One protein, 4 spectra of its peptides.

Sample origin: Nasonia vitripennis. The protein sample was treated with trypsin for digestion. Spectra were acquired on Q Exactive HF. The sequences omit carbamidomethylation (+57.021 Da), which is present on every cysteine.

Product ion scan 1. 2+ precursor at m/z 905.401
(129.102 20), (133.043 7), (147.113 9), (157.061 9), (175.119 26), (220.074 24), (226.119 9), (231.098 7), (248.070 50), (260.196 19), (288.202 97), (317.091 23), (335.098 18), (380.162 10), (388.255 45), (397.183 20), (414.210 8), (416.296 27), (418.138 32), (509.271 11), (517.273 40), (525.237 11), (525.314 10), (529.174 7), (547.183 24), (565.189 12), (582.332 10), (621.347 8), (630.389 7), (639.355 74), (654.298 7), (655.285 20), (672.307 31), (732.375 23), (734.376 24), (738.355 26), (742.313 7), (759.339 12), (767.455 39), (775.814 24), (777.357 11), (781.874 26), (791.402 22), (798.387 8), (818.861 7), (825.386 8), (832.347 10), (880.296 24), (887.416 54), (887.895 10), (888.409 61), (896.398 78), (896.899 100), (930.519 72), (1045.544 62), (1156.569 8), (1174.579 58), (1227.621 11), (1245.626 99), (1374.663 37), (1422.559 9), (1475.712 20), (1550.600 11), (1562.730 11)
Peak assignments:
y1-H2O+	129.102
a1+	133.043
y1+	147.113
a2+	220.074
internal TE	231.098
b2+	248.070
y2+	260.196
b3-H2O+	317.091
b3+	335.098
y4+	388.255
b4-H2O+	418.138
y5+	525.314
b5-H2O+	547.183
b5+	565.189
y6+	582.332
y7+	639.355
y14++	738.355
y8+	767.455
b15++	775.814
y15++	781.874
y16++	825.386
b16++	832.347
b8+	880.296
parent-H2O++	896.398
parent-NH3++	896.899
y9+	930.519
y10+	1045.544
y11-H2O+	1156.569
y11+	1174.579
y12-H2O+	1227.621
y12+	1245.626
y13+	1374.663
b13+	1422.559
y14+	1475.712
b15+	1550.600
y15+	1562.730
ID: CSSTEAEDYKGGHGALK (prob. 0.90)

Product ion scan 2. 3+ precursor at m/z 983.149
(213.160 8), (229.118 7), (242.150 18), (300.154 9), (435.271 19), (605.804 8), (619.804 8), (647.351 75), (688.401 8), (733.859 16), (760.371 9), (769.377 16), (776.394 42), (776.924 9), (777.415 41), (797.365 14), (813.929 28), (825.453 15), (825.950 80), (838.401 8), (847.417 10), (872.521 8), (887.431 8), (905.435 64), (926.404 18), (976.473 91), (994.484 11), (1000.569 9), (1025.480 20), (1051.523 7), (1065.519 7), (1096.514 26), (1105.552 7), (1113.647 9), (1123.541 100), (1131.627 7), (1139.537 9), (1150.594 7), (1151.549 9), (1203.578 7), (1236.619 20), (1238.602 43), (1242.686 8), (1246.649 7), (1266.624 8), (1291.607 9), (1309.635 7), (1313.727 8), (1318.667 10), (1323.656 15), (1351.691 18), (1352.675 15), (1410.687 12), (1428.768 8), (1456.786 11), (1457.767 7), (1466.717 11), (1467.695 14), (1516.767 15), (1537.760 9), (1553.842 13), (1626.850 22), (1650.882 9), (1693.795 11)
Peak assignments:
internal VL	213.160
internal LD	229.118
internal LDA	300.154
y3+	435.271
b12++	619.804
y5+	647.351
b14++	733.859
b15-H2O++	760.371
b15++	769.377
y6+	776.394
y7-H2O+	887.431
y7+	905.435
y8+	976.473
y9+	1123.541
b11+	1139.537
y10+	1236.619
b12+	1238.602
y11+	1323.656
b13+	1351.691
y12+	1410.687
b14+	1466.717
b15+	1537.760
b17-H2O+	1693.795
ID: SANSLEELTHGVLDASSLFAEEPDLFR (prob. 0.99)

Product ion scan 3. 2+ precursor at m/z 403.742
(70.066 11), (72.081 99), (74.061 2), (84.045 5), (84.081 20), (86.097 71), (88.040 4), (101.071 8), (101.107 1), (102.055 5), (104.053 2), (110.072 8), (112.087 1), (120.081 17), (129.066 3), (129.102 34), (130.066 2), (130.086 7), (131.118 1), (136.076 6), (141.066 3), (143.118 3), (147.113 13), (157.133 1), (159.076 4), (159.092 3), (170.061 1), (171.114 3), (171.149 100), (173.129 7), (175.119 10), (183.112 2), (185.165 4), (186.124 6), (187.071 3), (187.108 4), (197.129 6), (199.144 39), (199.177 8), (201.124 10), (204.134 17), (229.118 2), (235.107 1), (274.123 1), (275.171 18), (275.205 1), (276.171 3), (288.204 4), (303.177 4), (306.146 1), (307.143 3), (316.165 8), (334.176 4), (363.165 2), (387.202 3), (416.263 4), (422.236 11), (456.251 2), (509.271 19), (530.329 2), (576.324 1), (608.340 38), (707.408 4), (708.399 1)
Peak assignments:
imm V	72.081
imm K-NH3	84.081
internal AG-CO	101.071
imm K	101.107
imm F	120.081
internal AG	129.066
y1-H2O+	129.102
y1-NH3+	130.086
y1+	147.113
a2+	171.149
y2-H2O+	186.124
y2-NH3+	187.108
b2+	199.144
y2+	204.134
internal SF	235.107
y3+	275.171
internal SFA	306.146
internal VSF-H2O	316.165
internal VSF	334.176
internal SFAG	363.165
y4+	422.236
y5+	509.271
y6+	608.340
y7+	707.408
ID: VVVSFAGK (prob. 0.99)

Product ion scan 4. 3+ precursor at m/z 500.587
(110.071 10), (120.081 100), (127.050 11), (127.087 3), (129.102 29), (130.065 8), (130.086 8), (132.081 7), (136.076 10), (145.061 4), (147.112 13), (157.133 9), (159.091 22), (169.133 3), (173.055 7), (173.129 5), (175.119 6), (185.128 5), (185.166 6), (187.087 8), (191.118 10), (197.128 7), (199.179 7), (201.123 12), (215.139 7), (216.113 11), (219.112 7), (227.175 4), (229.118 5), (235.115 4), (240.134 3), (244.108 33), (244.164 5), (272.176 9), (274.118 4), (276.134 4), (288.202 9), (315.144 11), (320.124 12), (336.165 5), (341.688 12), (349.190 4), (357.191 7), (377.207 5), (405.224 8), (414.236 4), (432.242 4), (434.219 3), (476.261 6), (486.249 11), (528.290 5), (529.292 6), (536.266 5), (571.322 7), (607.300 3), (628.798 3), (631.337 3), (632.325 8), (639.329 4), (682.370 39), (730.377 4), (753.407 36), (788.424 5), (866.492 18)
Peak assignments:
imm H	110.071
imm F	120.081
y1-H2O+	129.102
y1-NH3+	130.086
a2+	145.061
y1+	147.112
internal IA-CO	157.133
imm W	159.091
internal PV-CO	169.133
b2+	173.055
internal IA	185.128
internal FA-CO	191.118
internal PV	197.128
internal GW-CO	216.113
internal FA	219.112
y4-NH3++	235.115
internal GW	244.108
internal FAG	276.134
internal AGW	315.144
b3+	320.124
y6++	341.688
y3+	349.190
internal GWI	357.191
y7++	377.207
internal APVH	405.224
y4+	486.249
internal PVHAM	536.266
y6+	682.370
y7+	753.407
y8+	866.492
ID: GDFAGWIAPVHAMK (prob. 0.99)

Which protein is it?
Transferrin (A0A7M7QMN1).

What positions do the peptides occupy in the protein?
GDFAGWIAPVHAMK (513-526), CSSTEAEDYKGGHGALK (576-592), VVVSFAGK (648-655), SANSLEELTHGVLDASSLFAEEPDLFR (656-682).

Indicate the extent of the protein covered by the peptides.
They account for 66 of the protein's 724 residues (9%).